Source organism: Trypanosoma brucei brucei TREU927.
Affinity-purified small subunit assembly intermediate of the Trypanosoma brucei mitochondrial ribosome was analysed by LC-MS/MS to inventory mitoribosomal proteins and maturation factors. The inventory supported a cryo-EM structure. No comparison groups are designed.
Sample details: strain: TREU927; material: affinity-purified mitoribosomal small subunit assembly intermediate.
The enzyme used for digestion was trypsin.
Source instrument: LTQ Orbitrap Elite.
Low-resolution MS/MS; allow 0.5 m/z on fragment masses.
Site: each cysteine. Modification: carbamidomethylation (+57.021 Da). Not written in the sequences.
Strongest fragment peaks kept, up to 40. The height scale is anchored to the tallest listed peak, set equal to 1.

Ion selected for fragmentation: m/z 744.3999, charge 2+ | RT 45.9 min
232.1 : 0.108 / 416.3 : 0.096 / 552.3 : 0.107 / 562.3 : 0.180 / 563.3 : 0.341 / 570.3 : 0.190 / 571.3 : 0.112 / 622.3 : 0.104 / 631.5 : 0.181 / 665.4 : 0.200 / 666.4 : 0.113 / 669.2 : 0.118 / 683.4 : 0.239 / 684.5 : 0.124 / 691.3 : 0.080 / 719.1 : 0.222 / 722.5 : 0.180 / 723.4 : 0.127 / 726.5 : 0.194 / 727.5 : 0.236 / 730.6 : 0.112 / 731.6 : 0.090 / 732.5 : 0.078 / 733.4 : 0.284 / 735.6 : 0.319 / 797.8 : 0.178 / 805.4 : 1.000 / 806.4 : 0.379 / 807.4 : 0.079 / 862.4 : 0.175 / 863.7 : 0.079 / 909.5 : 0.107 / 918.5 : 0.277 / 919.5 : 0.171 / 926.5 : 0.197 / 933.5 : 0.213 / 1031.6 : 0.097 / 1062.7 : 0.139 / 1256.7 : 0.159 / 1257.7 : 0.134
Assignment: LLTELIGGECAVGR
ID confidence: 0.99
Modifications: only the fixed ones
Chemical formula: C63H110N18O21S
Calculated monoisotopic mass: 1486.7814 Da
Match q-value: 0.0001
Protein's organism: Trypanosoma brucei
Residues the ladder does not order: T3-E4, C10-V12, G13-R14
Ion assignments: 805.4 y8; 806.4 y8 13C; 735.6 prec-H2O²⁺; 918.5 y9; 683.4 b6; 665.4 b6-H2O; 926.5 b9; 570.3 b5; 631.5 y12²⁺; 722.5 b7-H2O; 562.3 y5; 919.5 y9 13C; 1256.7 b12; 1257.7 b12 13C; 684.5 b6 13C; 666.4 b6-H2O 13C; 232.1 y2; 552.3 b5-H2O; 622.3 y12-H2O²⁺; 1031.6 y10; 691.3 y6